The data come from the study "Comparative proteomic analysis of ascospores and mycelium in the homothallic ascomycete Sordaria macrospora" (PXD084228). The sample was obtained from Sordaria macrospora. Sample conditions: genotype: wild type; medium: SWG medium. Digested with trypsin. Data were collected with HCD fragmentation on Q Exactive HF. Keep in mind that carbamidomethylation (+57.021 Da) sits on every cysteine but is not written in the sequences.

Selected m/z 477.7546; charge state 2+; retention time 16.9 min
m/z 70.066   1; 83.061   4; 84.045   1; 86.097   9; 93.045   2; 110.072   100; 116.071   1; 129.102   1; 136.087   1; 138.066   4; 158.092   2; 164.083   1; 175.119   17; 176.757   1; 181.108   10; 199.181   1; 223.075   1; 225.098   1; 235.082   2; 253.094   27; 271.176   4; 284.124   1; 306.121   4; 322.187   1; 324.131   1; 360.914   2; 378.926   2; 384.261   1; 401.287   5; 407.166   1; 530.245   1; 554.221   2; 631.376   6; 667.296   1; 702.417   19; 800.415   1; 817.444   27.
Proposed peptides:
1. HDATELIR | 99%
Formula: C40H67N13O14; Monoisotopic mass: 953.4930 Da; Cleavages seen: 6 of 7; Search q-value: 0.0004; Protein's organism: Sordaria macrospora; Stretches of unproven order: T4-E5
Interpreted peaks: y1 at 175.119; y3 at 401.287; y5 at 631.376; y6 at 702.417; y7 at 817.444; b2 at 253.094; b3 at 324.131; b5 at 554.221; b6 at 667.296; y1-NH3 at 158.092; y2-NH3 at 271.176; y3-NH3 at 384.261; y7-NH3 at 800.415; b2-H2O at 235.082; b3-H2O at 306.121; b4-H2O at 407.166; a2 at 225.098; imm. E-H2O at 84.045; imm. L/I at 86.097; imm. H at 110.072